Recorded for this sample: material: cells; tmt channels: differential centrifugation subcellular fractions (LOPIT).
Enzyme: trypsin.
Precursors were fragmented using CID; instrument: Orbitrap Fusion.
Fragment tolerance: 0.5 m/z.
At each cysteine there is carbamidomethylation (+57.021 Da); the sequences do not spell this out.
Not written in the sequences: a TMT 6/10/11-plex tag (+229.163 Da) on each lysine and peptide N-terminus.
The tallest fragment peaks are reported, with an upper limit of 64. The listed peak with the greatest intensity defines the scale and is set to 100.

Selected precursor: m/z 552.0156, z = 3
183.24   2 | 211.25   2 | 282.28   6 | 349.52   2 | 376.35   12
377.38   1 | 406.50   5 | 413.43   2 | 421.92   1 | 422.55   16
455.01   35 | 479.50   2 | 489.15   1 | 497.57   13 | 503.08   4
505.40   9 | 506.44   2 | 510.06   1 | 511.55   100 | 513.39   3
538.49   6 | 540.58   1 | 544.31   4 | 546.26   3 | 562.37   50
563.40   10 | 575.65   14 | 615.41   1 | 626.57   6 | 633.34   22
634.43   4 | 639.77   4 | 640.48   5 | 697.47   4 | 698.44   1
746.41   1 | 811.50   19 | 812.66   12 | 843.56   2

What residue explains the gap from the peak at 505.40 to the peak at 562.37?
Peak-to-peak difference 56.97; matches glycine (G), residue mass 57.02.

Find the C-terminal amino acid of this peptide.
That is lysine (K).

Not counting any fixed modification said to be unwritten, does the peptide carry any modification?
No modifications to list.

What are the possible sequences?
1. IAVIANPLAGEK (prob. 99%)

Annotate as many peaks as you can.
{"y1": 376.35, "y1 iso1": 377.38, "b6^2+": 406.50, "y6^2+": 422.55, "b7^2+": 455.01, "y7^2+": 479.50, "y2": 505.40, "y2 iso1": 506.44, "b8^2+": 511.55, "b3": 513.39, "y3-H2O": 544.31, "prec-H2O^3+": 546.26, "y3": 562.37, "y3 iso1": 563.40, "b10^2+": 575.65, "b4": 626.57, "y4": 633.34, "y4 iso1": 634.43, "b11^2+": 639.77, "b5": 697.47, "b5 iso1": 698.44, "b6": 811.50, "b6 iso1": 812.66, "y6": 843.56}